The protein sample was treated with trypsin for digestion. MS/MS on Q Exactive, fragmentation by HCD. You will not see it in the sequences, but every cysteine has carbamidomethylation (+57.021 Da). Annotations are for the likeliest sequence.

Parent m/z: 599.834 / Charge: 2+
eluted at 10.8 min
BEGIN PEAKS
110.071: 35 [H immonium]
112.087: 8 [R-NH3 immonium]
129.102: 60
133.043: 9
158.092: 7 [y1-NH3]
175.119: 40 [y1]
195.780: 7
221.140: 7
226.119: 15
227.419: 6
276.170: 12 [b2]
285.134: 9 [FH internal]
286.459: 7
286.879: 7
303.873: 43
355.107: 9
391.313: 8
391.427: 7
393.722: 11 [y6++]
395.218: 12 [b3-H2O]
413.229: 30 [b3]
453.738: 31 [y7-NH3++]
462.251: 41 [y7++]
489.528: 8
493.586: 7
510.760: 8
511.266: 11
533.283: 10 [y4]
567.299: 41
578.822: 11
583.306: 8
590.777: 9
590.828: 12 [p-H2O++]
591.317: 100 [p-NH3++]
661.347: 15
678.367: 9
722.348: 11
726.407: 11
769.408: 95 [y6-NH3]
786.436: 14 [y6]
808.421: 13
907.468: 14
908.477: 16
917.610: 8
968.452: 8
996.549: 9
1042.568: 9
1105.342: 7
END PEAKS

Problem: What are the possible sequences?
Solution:
- KFHPRPNFR [95%]

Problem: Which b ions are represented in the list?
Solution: b2 and b3.

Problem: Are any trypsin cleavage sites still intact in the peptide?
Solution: 1 in total, after K1.

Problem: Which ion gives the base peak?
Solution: m/z 591.317 is due to p-NH3++, that is, the whole peptide after loss of ammonia.